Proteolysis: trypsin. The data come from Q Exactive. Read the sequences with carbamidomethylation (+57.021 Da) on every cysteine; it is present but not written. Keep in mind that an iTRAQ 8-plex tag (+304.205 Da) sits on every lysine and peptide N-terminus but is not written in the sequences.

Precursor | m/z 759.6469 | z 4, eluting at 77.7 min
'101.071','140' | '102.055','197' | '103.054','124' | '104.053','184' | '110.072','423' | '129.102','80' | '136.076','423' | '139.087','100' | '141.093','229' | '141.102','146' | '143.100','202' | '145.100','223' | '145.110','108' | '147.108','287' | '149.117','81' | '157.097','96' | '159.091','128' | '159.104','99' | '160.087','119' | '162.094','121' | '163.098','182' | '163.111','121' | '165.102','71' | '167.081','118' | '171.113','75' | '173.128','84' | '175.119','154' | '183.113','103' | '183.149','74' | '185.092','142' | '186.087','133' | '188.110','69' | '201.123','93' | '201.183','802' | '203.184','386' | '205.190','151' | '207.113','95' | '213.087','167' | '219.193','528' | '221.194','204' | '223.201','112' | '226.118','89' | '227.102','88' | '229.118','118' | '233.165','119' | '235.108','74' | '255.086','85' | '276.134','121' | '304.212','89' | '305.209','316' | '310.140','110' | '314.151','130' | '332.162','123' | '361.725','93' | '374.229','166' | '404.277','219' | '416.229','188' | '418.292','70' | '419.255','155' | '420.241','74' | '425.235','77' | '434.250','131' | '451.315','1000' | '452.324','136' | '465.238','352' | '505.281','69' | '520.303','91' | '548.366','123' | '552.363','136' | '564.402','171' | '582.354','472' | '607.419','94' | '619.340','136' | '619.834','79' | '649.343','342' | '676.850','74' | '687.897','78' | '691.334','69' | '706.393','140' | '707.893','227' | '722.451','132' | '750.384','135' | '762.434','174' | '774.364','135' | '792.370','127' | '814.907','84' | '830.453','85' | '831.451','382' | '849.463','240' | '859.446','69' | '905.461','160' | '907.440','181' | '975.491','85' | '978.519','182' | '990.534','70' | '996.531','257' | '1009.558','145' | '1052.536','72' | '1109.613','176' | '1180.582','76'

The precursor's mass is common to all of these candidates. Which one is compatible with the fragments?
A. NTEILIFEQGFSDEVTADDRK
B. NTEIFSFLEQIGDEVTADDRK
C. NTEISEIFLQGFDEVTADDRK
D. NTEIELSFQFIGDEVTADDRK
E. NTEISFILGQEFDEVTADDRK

Result: E, NTEISFILGQEFDEVTADDRK. Matched b and y fragment ions: 13 for A, 14 for B, 16 for C, 13 for D and 19 for E.

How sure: 99%
Annotation: 101.071: imm. Q, 102.055: imm. E, 304.212: y2 2+, 361.725: y3 2+, 419.255: b1, 451.315: y1, 505.281: y6 2+, 520.303: b2, 607.419: y2, 619.340: y8 2+, 649.343: b3, 676.850: y9 2+, 722.451: y3, 750.384: y10 2+, 762.434: b4, 814.907: y11 2+, 831.451: b5-H2O, 849.463: b5, 907.440: y13 2+, 978.519: b6-H2O, 996.531: b6, 1009.558: y6, 1109.613: b7